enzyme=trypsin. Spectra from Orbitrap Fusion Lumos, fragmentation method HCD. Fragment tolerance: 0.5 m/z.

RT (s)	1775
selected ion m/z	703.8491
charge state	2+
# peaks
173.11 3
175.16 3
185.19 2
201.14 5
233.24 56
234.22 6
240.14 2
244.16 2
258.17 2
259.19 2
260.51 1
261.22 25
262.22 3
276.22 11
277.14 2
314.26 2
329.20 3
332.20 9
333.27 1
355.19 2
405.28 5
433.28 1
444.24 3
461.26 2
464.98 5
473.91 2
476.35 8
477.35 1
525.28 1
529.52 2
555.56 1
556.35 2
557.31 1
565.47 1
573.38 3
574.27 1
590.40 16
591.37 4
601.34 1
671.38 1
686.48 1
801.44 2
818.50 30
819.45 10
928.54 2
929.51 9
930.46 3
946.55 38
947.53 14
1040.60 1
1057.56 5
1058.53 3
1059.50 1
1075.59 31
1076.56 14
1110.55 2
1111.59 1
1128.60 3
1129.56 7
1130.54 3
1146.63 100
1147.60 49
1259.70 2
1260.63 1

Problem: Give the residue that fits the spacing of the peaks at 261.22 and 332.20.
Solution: Peak-to-peak difference 70.98; matches alanine (A), residue mass 71.04.

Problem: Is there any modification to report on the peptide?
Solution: The answer is no.

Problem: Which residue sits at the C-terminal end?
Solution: R, arginine.

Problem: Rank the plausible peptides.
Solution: FIAEQDLNAETR
How sure: 0.99

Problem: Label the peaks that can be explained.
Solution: [(175.16, "y1"), (233.24, "a2"), (244.16, "b2-NH3"), (261.22, "b2"), (276.22, "y2"), (332.20, "b3"), (405.28, "y3"), (461.26, "b4"), (464.98, "y8-H2O++"), (476.35, "y4"), (477.35, "y4 13C"), (573.38, "y5-NH3"), (574.27, "y5-NH3 13C"), (590.40, "y5"), (591.37, "y5 13C"), (818.50, "y7"), (819.45, "y7 13C"), (928.54, "y8-H2O"), (929.51, "y8-NH3"), (930.46, "y8-NH3 13C"), (946.55, "y8"), (947.53, "y8 13C"), (1057.56, "y9-H2O"), (1075.59, "y9"), (1076.56, "y9 13C"), (1128.60, "y10-H2O"), (1129.56, "y10-NH3"), (1130.54, "y10-NH3 13C"), (1146.63, "y10"), (1147.60, "y10 13C"), (1259.70, "y11"), (1260.63, "y11 13C")]